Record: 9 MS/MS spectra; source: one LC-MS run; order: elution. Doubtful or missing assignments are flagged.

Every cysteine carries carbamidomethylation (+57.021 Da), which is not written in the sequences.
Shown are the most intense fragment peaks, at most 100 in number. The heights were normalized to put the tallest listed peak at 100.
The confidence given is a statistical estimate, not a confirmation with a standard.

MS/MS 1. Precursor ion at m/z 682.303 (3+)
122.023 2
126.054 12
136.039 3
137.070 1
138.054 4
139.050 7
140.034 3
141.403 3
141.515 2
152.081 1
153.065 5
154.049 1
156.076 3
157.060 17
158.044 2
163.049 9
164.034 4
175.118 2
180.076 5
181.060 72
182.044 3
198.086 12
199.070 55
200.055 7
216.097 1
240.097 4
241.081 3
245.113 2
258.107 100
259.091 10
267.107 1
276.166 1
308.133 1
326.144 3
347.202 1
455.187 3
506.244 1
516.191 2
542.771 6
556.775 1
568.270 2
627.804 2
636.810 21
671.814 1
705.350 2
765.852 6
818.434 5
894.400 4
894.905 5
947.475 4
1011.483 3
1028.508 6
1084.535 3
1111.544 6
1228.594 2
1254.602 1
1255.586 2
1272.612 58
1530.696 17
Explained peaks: b2 (258.107); y15^2 iso1 (894.905); b2-H2O (240.097); y15^2 (894.400); b2-NH3 (241.081); y1 (175.118); b4 (516.191)
Possible sequences:
#1 QEEEMVFEGIPTGYEMR, probability 60%
Measured neutral mass: 2043.887 Da

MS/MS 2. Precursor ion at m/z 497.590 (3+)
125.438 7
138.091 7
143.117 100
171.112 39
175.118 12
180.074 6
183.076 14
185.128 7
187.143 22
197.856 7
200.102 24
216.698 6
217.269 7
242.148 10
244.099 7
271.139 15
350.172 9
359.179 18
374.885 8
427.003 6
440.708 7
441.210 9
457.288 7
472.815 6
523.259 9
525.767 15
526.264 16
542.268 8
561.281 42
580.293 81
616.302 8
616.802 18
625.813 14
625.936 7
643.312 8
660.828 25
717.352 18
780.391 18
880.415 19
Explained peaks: a2 (143.117); y6 (580.293); y11^2 (561.281); b2 (171.112); y13^2 (660.828); int(AQ) (200.102); y8 (880.415); y7^2 (359.179); y12-NH3^2 (616.802); y7 (717.352); y10^2 iso1 (526.264); int(AQA) (271.139); y10^2 (525.767); y1 (175.118); b3 (242.148); y8^2 (440.708); int(IA) (185.128)
Possible sequences:
#1 GIAQAAVYHPHGGGR, probability 99%
Chemical formula: C65H99N23O18 | Share of listed intensity explained: 70% | Backbone bonds with an ion: 8 of 14 | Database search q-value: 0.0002 | From protein: Large ribosomal subunit protein uL2 (rpl2p, A0A060HNR3) | Residues: 192-206 | Measured neutral mass: 1489.748 Da

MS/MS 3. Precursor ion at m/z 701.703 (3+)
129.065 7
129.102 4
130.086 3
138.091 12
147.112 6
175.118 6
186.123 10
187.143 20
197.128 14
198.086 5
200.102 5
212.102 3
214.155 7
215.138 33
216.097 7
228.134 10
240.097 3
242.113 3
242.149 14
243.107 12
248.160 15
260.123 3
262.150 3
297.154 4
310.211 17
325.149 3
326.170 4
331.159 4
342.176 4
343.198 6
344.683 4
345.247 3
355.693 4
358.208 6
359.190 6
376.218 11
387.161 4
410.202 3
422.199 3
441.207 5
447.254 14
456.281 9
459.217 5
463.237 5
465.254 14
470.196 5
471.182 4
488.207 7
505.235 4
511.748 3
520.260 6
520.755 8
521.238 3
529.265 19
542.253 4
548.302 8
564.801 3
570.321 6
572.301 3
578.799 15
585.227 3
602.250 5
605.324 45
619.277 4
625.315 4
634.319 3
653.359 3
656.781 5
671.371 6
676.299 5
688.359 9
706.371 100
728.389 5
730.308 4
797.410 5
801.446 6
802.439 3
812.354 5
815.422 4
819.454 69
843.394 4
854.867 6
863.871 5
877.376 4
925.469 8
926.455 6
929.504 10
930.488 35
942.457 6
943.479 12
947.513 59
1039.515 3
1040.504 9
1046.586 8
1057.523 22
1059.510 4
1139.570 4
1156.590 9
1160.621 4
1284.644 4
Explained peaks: y7 (706.371); y8 (819.454); y9 (947.513); y6 (605.324); y9-NH3 (930.488); b2 (215.138); b10 (1057.523); a2 (187.143); b3-H2O (310.211); y2 (248.160); b2-H2O (197.128); int(IQ) (242.149); y4 (447.254); y9-H2O^2 (465.254); int(QN) (243.107); b9 (943.479); y3 (376.218); int(VQ) (228.134); y9-H2O (929.504); y13^2 (688.359); b11 (1156.590); b4 (456.281); b10-NH3 (1040.504); y5 (548.302); y10 (1046.586); b9-H2O (925.469); int(IQ-CO) (214.155); int(NT) (216.097); y3-NH3 (359.190); y1 (147.112); int(TIQ) (343.198); y8-H2O (801.446); b6 (671.371); b5 (570.321); y3-H2O (358.208); b9-NH3 (926.455); b7 (728.389); int(AQ) (200.102); b8-H2O (797.410); int(NT-H2O) (198.086); int(QNV) (342.176); y1-H2O (129.102); b8 (815.422); int(GSQN) (387.161); int(TGTA) (331.159); b12 (1284.644); y7-H2O^2 (344.683); b11-NH3 (1139.570); y11 (1160.621); b10-H2O (1039.515); int(TGT-H2O) (242.113); y11-NH3^2 (572.301); b6-H2O (653.359); int(TGT) (260.123); y1-NH3 (130.086)
Possible sequences:
#1 ITIQNTGSQNVQITGTAQTK, probability 99%
Chemical formula: C87H151N27O33 | Share of listed intensity explained: 75% | Backbone bonds with an ion: 17 of 19 | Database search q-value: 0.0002 | From protein: Emp24/gp25L/p24 family protein (NVIE_023440, A0A060HMA0) | Residues: 101-120 | Measured neutral mass: 2102.087 Da

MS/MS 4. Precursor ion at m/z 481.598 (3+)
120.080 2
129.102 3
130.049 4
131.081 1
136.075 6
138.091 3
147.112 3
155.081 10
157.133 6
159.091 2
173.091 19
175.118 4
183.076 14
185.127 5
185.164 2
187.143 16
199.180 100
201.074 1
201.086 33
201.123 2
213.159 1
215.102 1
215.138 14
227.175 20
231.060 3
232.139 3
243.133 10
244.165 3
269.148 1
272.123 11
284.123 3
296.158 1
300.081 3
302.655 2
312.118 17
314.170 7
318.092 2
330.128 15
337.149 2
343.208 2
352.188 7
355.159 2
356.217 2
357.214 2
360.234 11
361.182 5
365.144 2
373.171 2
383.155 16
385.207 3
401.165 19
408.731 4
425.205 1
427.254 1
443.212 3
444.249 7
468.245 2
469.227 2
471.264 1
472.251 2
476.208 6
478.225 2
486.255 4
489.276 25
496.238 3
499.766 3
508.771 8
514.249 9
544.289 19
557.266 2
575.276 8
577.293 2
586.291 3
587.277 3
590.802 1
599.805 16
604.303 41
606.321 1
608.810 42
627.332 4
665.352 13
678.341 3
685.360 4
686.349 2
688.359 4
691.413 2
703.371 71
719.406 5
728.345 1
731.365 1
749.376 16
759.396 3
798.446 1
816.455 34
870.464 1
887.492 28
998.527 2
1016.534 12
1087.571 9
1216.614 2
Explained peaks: a2 (199.180); y6 (703.371); y11^2 (608.810); y5 (604.303); y7 (816.455); int(EA) (201.086); y8 (887.492); y4 (489.276); b2 (227.175); y10^2 (544.289); int(EAEA) (401.165); int(EA-CO) (173.091); int(EAE-H2O) (312.118); y11-H2O^2 (599.805); int(EAE) (330.128); int(EA-H2O) (183.076); int(IE-CO) (215.138); y12^2 (665.352); y9 (1016.534); int(AEA) (272.123); y3 (360.234); int(IE) (243.133); y10 (1087.571); y9^2 (508.771); y6^2 (352.188); int(IEA) (314.170); y8^2 (444.249); int(AI-CO) (157.133); int(AI) (185.127); y7^2 (408.731); b6 (627.332); y6-H2O (685.360); y9-H2O^2 (499.766); int(AEAI) (385.207); y1-H2O (129.102); y5-H2O (586.291); y5-NH3 (587.277); int(IEAE) (443.212); y1 (147.112); int(IV-CO) (185.164); y6-NH3 (686.349); y5^2 (302.655); b3 (356.217); y4-NH3 (472.251); y9-H2O (998.527); y11 (1216.614); y3-NH3 (343.208); b4 (427.254); int(IV) (213.159); int(IEA-H2O) (296.158); y4-H2O (471.264); int(VD) (215.102); y7-H2O (798.446); y8-NH3 (870.464)
Possible sequences:
#1 LIEAEAIVDEGRK, probability 99%
Chemical formula: C62H107N17O22 | Share of listed intensity explained: 79% | Backbone bonds with an ion: 11 of 12 | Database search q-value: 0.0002 | From protein: Multifunctional fusion protein (rpoA, A0A060HJ87) | Residues: 921-933 | Measured neutral mass: 1441.772 Da

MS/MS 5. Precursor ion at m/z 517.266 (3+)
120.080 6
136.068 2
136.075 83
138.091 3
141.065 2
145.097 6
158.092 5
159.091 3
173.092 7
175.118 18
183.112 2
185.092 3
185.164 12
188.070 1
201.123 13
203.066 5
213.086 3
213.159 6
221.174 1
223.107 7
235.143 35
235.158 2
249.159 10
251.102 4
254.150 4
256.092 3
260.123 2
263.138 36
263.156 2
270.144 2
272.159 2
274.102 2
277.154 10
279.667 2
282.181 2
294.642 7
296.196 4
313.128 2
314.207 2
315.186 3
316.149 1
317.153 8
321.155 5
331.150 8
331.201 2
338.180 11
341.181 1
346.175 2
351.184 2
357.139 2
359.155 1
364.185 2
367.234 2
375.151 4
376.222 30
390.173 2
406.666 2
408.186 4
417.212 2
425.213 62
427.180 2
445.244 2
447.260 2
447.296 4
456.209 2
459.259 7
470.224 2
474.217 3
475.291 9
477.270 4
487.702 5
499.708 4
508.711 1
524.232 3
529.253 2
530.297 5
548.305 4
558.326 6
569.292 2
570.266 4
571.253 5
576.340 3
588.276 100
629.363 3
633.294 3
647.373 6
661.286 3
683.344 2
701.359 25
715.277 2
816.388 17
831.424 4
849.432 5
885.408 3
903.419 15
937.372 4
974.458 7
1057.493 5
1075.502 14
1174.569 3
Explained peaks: y4 (588.276); imm(Y) (136.075); y3 (425.213); b2 (263.138); a2 (235.143); b3 (376.222); y5 (701.359); y1 (175.118); y6 (816.388); y7 (903.419); y9 (1075.502); int(VT) (201.123); int(LV-CO) (185.164); y2 (338.180); int(YL) (277.154); int(YL-CO) (249.159); b4 (475.291); int(YS-CO) (223.107); int(TA) (173.092); y8 (974.458); y4^2 (294.642); int(TA-CO) (145.097); b5-H2O (558.326); int(LV) (213.159); b6 (647.373); y1-NH3 (158.092); b8 (849.432); int(SD) (203.066); y4-NH3 (571.253); y9-H2O (1057.493); y2-NH3 (321.155); y4-H2O (570.266); y3-NH3 (408.186); int(VTA-H2O) (254.150); a4 (447.296); int(TASD) (375.151); b8-H2O (831.424); int(YS) (251.102); int(LVT-H2O) (296.196); int(YLVT) (477.270); y10 (1174.569); b5 (576.340); int(ASD-H2O) (256.092); y7-H2O (885.408); b6-H2O (629.363); int(ASD) (274.102); int(VT-H2O) (183.112); int(LYS) (364.185); int(LYS-H2O) (346.175); y5-H2O (683.344); y9-H2O^2 (529.253); int(VTA) (272.159); y5^2 (351.184); int(LVT) (314.207); int(TAS) (260.123); int(SDL) (316.149)
Possible sequences:
#1 VYLVTASDLYSYR, probability 99%
Chemical formula: C72H108N16O22 | Share of listed intensity explained: 84% | Backbone bonds with an ion: 11 of 12 | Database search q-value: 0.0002 | From protein: Beta propeller domain containing protein (NVIE_002220, A0A060HML7) | Residues: 273-285 | Measured neutral mass: 1548.776 Da

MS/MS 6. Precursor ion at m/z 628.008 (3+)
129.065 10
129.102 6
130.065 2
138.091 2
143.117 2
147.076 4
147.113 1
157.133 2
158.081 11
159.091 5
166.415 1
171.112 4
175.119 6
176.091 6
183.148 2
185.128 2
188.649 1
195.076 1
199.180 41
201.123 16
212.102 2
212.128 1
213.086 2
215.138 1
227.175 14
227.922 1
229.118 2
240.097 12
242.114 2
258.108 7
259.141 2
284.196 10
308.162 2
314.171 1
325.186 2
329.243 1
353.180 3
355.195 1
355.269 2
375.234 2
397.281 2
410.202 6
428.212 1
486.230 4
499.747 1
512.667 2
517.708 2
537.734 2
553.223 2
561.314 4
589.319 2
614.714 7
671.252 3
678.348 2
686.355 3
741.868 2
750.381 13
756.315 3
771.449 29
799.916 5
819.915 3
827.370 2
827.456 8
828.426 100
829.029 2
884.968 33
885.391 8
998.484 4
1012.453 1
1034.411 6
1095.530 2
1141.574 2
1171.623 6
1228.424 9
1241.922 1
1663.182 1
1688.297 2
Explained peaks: y14^2 (828.426); a2 (199.180); y15^2 (884.968); y6 (771.449); int(VT) (201.123); b2 (227.175); y12^2 (750.381); b3 (284.196); y1 (175.119); y13^2 (799.916); imm(W) (159.091); y4 (561.314); int(DVRD) (486.230); int(LG) (171.112); y11^2 (686.355); y14-NH3^2 (819.915); y12-NH3^2 (741.868); y3 (375.234); int(LG-CO) (143.117); int(DP) (213.086); y2-NH3 (259.141)
Possible sequences:
#1 ILGVQDVRDDPLWVTR, probability 99%
Chemical formula: C84H136N24O25 | Share of listed intensity explained: 62% | Backbone bonds with an ion: 9 of 15 | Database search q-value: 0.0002 | From protein: Putative superfamily I DNA and RNA helicase (NVIE_009130, A0A060HHV4) | Residues: 670-685 | Measured neutral mass: 1881.002 Da

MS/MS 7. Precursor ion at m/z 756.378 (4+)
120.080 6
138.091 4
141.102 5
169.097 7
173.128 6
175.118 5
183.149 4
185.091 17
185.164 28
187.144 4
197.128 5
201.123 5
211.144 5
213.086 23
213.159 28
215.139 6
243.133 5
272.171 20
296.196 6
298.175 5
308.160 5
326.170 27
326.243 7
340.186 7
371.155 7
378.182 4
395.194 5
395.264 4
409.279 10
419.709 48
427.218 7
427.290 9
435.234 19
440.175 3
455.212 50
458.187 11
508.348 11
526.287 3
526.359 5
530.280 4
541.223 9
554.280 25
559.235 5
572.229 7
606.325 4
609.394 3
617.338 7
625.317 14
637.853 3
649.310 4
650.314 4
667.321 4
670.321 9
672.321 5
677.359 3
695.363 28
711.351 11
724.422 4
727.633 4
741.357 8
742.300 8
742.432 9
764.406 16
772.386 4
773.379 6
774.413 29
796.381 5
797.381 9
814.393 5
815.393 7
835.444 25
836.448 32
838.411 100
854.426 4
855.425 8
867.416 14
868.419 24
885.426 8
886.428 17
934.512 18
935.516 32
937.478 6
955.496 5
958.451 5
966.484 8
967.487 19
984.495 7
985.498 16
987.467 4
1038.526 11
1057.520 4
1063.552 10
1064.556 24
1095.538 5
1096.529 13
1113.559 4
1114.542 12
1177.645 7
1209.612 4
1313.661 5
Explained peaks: y7 (838.411); y7^2 (419.709); y7-CH4SO (774.413); a2 (185.164); b2 (213.159); b5-H2O (508.348); y9 (1038.526); int(PSADS) (458.187); b4-H2O (409.279); b7 (742.432); y5 (670.321); b4 (427.290); y6 (741.357); y16^2 (855.425); int(DPSA) (371.155); b3 (326.243); int(PSADSN) (572.229); y8 (937.478); imm(F) (120.080); int(PGSTDT) (559.235); b5 (526.359); int(TVP) (298.175); y3 (395.194); b13 (1313.661); b7-H2O (724.422); y5-CH4SO (606.325); y6-CH4SO (677.359); b6-H2O (609.394)
Possible sequences:
#1 VILTVTDPSADSNPGSTDTITVPAFQM(+15.99)TK, probability 90%
Chemical formula: C130H212N32O48S | Share of listed intensity explained: 34% | Backbone bonds with an ion: 12 of 28 | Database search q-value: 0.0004 | From protein: Uncharacterized protein (NVIE_016740, A0A060HS03) | Residues: 618-646 | Measured neutral mass: 3021.483 Da

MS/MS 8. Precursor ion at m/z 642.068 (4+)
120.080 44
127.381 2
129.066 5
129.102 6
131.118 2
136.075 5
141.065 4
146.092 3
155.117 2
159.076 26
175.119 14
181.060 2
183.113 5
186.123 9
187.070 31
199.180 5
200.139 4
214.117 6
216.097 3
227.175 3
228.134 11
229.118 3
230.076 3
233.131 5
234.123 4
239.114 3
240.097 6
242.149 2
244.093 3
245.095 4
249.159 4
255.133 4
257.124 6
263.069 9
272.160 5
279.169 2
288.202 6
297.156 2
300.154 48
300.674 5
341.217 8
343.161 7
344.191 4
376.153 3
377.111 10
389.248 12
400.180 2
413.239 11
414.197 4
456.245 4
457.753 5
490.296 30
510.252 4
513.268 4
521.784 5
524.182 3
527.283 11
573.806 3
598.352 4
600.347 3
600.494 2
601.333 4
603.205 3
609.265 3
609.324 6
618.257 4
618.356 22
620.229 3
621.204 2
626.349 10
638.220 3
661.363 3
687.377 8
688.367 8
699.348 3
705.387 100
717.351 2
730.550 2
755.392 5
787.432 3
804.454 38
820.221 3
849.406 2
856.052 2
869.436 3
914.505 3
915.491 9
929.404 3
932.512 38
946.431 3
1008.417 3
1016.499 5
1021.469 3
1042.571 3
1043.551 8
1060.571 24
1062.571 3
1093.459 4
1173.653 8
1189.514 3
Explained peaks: y6 (705.387); b3 (300.154); imm(F) (120.080); y8 (932.512); y7 (804.454); b2 (187.070); y4 (490.296); a2 (159.076); y9 (1060.571); y5 (618.356); y1 (175.119); y3 (389.248); int(LN) (228.134); b4 (413.239); b5 (527.283); int(NDM(+15.99)) (377.111); b6 (626.349); int(DM(+15.99)) (263.069); y8-NH3 (915.491); y3-H2O^2 (186.123); y6-H2O (687.377); y9-NH3 (1043.551); int(ILN) (341.217); y10 (1173.653); int(NVE) (343.161); b6-NH3 (609.324); y2 (288.202); int(QQ) (257.124); int(NV) (214.117); a3 (272.160); b9 (1016.499); b7 (755.392); y9-H2O^2 (521.784); y5-H2O^2 (300.674); y8-H2O^2 (457.753); int(IL-CO) (199.180); b5-NH3 (510.252); int(LN-CO) (200.139); y5-NH3 (601.333); int(LNVE) (456.245); y6-H2O^2 (344.191); a6 (598.352); y7-NH3 (787.432); int(SQ) (216.097); int(EN) (244.093); y5-H2O (600.347); int(ND) (230.076); y8-H2O (914.505); b8 (869.436); int(IL) (227.175); int(VE) (229.118); int(DM(+15.99)I) (376.153); int(FNDM(+15.99)) (524.182); int(IQ) (242.149)
Possible sequences:
#1 DAILNVENFNDM(+15.99)IQQVSQTTLR, probability 99%
Chemical formula: C108H177N31O39S | Share of listed intensity explained: 81% | Backbone bonds with an ion: 18 of 21 | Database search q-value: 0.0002 | From protein: Stomatin-like protein (NVIE_014050, A0A060HG84) | Residues: 138-159 | Measured neutral mass: 2564.243 Da

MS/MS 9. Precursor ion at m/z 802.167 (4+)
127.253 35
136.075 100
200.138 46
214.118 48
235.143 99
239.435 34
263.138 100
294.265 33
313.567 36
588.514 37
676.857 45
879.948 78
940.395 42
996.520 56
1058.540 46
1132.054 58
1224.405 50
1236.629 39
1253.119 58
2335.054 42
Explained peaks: imm(Y) (136.075); b2 (263.138); a2 (235.143); y14^2 (879.948); y8 (996.520)
Possible sequences:
#1 VYLVNILEFDQINNFHLHGNLFNLYR, probability 60%
Measured neutral mass: 3204.639 Da

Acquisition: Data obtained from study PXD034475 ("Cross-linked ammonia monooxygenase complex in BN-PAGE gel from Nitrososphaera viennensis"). Sample origin: Nitrososphaera viennensis EN76. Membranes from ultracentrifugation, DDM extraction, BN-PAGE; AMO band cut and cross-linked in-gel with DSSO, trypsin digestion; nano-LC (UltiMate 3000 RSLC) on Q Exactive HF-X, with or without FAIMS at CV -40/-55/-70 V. Sample conditions: strain: EN76; material: membrane protein complex (ammonia monooxygenase band); treatment: DSSO cross-linking; medium: freshwater medium with ammonium chloride and pyruvate, continuous culture; extract: DDM membrane extract, BN-PAGE band 7. Digestion of the proteins employed trypsin. These are HCD spectra.